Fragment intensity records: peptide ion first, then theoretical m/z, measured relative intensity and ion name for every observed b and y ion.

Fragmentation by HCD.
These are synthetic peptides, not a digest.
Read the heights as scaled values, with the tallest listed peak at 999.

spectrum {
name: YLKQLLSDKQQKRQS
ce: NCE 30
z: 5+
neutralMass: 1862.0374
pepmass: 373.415
106.050 <210> (y1); 277.155 <24> (b2); 368.863 <136> (y9 3+)
387.714 <45> (y6 2+); 390.210 <133> (y3); 406.568 <69> (b10 3+)
451.762 <400> (y7 2+); 481.271 <136> (b8 2+); 509.275 <323> (y8 2+)
518.305 <177> (y4); 529.637 <37> (y13 3+); 533.308 <145> (b4)
545.319 <84> (b9 2+); 552.791 <999> (y9 2+); 609.333 <230> (y10 2+)
609.348 <230> (b10 2+); 646.363 <190> (y5); 665.875 <73> (y11 2+)
774.422 <170> (y6)
}

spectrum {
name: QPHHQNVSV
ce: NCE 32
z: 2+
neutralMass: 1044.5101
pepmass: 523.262
118.086 <247> (y1); 205.118 <999> (y2); 226.119 <22> (b2)
250.622 <24> (b4 2+); 304.187 <40> (y3); 314.651 <38> (b5 2+)
342.177 <49> (y6 2+); 371.673 <239> (b6 2+); 421.207 <118> (b7 2+)
459.233 <24> (y8 2+); 464.723 <158> (b8 2+); 500.236 <81> (b4)
628.295 <57> (b5); 683.347 <69> (y6); 742.338 <96> (b6)
820.406 <53> (y7); 841.406 <60> (b7)
}

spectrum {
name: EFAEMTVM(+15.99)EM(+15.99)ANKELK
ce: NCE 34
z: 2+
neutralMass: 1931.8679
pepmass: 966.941
147.113 <654> (y1); 260.197 <455> (y2); 277.118 <999> (b2)
348.155 <783> (b3); 389.239 <284> (y3); 477.198 <535> (b4)
517.334 <350> (y4); 702.414 <504> (y6); 849.450 <261> (y7)
978.492 <252> (y8); 1125.528 <378> (y9); 1456.684 <297> (y12)
}

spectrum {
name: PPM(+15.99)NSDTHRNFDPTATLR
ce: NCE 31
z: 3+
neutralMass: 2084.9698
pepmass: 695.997
175.119 <143> (y1); 195.113 <33> (b2); 288.203 <9> (y2)
329.698 <38> (y6 2+); 342.148 <11> (b3); 561.336 <10> (y5)
595.817 <144> (y10 2+); 658.250 <84> (b6); 658.388 <999> (y6)
714.802 <305> (b12 2+); 772.384 <47> (y13 2+); 773.415 <44> (y7)
815.900 <70> (y14 2+); 849.370 <30> (b15 2+); 872.922 <179> (y15 2+)
920.484 <37> (y8); 946.439 <98> (y16 2+); 956.436 <13> (b17 2+)
994.966 <111> (y17 2+)
}

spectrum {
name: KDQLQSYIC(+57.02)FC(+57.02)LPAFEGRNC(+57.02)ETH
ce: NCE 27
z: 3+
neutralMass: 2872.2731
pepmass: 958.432
156.077 <797> (y1); 244.129 <100> (b2); 257.124 <343> (y2)
372.188 <89> (b3); 437.185 <122> (y7 2+); 485.272 <160> (b4)
546.198 <39> (y4); 568.774 <125> (b9 2+); 575.241 <97> (y9 2+)
613.330 <181> (b5); 659.286 <999> (y11 2+); 700.362 <94> (b6)
715.828 <156> (y12 2+); 722.323 <72> (b11 2+); 778.865 <52> (b12 2+)
795.843 <76> (y13 2+); 863.426 <166> (b7); 869.377 <51> (y14 2+)
873.363 <209> (y7); 949.393 <190> (y15 2+); 976.510 <381> (b8)
1002.406 <129> (y8); 1005.935 <99> (y16 2+); 1087.466 <80> (y17 2+)
1130.982 <130> (y18 2+); 1136.541 <129> (b9); 1149.474 <125> (y9)
1195.012 <54> (y19 2+); 1251.554 <40> (y20 2+); 1283.609 <95> (b10)
1309.085 <37> (b21 2+); 1317.564 <605> (y11); 1359.609 <61> (b22 2+)
1373.096 <43> (y22 2+); 1443.640 <45> (b11)
}

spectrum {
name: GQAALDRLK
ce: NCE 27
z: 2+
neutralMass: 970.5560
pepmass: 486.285
147.113 <87> (y1); 186.087 <916> (b2); 257.124 <426> (b3)
260.197 <27> (y2); 322.708 <18> (y5 2+); 328.162 <131> (b4)
356.690 <10> (b7 2+); 358.227 <73> (y6 2+); 393.745 <432> (y7 2+)
416.298 <181> (y3); 441.246 <32> (b5); 457.775 <69> (y8 2+)
531.325 <266> (y4); 556.273 <29> (b6); 644.409 <446> (y5)
712.374 <48> (b7); 715.446 <622> (y6); 786.483 <999> (y7)
825.458 <75> (b8)
}

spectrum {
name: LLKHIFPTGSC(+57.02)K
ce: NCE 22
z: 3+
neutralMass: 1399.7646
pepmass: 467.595
147.113 <9> (y1); 227.175 <80> (b2); 246.668 <6> (b4 2+)
303.210 <50> (b5 2+); 307.143 <9> (y2); 325.152 <999> (y6 2+)
355.270 <8> (b3); 376.745 <537> (b6 2+); 394.175 <12> (y3)
398.687 <145> (y7 2+); 425.271 <46> (b7 2+); 451.197 <113> (y4)
455.229 <5> (y8 2+); 475.795 <47> (b8 2+); 492.329 <75> (b4)
523.758 <65> (y9 2+); 552.245 <151> (y5); 587.805 <259> (y10 2+)
605.413 <207> (b5); 627.837 <7> (b11 2+); 644.348 <133> (y11 2+)
649.297 <916> (y6); 752.482 <322> (b6); 796.366 <47> (y7)
909.450 <14> (y8); 1046.509 <9> (y9)
}

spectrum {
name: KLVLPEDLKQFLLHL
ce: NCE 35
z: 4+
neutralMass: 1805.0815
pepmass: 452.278
132.102 <310> (y1); 242.186 <113> (b2); 269.161 <853> (y2)
341.255 <805> (b3); 382.245 <298> (y3); 449.779 <160> (y7 2+)
451.591 <79> (y11 3+); 454.339 <999> (b4); 495.329 <138> (y4)
506.321 <164> (y8 2+); 551.392 <76> (b5); 563.835 <115> (y9 2+)
628.356 <58> (y10 2+); 642.397 <223> (y5); 676.882 <160> (y11 2+)
770.456 <145> (y6); 898.551 <116> (y7)
}

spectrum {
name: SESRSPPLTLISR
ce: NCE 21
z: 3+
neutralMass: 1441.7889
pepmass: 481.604
175.119 <28> (y1); 188.121 <5> (y3 2+); 217.082 <117> (b2)
244.663 <105> (y4 2+); 262.151 <160> (y2); 274.127 <19> (b5 2+)
295.187 <189> (y5 2+); 304.114 <5> (b3); 322.654 <254> (b6 2+)
371.180 <559> (b7 2+); 375.235 <655> (y3); 427.722 <266> (b8 2+)
448.782 <81> (y8 2+); 478.246 <432> (b9 2+); 488.319 <543> (y4)
492.298 <8> (y9 2+); 534.788 <128> (b10 2+); 547.247 <94> (b5)
570.348 <10> (y10 2+); 589.367 <999> (y5); 613.864 <414> (y11 2+)
634.846 <16> (b12 2+); 644.300 <19> (b6); 678.386 <15> (y12 2+)
702.451 <152> (y6); 799.504 <112> (y7); 854.437 <262> (b8)
896.556 <6> (y8); 955.484 <136> (b9); 1068.568 <26> (b10)
}